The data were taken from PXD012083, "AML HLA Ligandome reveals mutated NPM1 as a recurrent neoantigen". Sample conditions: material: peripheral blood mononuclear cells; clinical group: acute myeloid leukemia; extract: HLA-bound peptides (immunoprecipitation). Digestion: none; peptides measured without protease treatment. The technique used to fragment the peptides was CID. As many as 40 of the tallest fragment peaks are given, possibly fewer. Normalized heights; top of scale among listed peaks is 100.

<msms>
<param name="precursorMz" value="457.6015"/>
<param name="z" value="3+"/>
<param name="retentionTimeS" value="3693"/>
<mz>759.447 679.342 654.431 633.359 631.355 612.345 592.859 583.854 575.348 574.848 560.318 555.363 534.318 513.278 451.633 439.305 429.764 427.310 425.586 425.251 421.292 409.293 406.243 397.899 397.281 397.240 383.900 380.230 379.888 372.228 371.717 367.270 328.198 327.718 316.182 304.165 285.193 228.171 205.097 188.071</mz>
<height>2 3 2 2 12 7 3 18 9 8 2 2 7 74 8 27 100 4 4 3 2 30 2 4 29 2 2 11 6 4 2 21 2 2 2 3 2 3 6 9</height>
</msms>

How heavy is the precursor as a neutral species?
The expression (m/z − 1.00728) × 3 evaluates to 1369.783 Da.

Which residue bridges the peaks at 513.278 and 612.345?
The interval measures 99.067 and matches valine (V), residue mass 99.068.

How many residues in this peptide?
Number of residues: 11.

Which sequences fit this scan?
* RLQDVKAQKVW [99%]

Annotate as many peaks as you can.
205.097	y1
304.165	y2
560.318	y4
631.355	y5
316.182	y5^2
759.447	y6
380.230	y6^2
429.764	y7^2
513.278	b4
612.345	b5
406.243	b7^2
534.318	b9^2
583.854	b10^2
371.717	y6-NH3^2
397.240	b7-H2O^2
574.848	b10-H2O^2
575.348	b10-NH3^2
228.171	int VK
328.198	int KAQ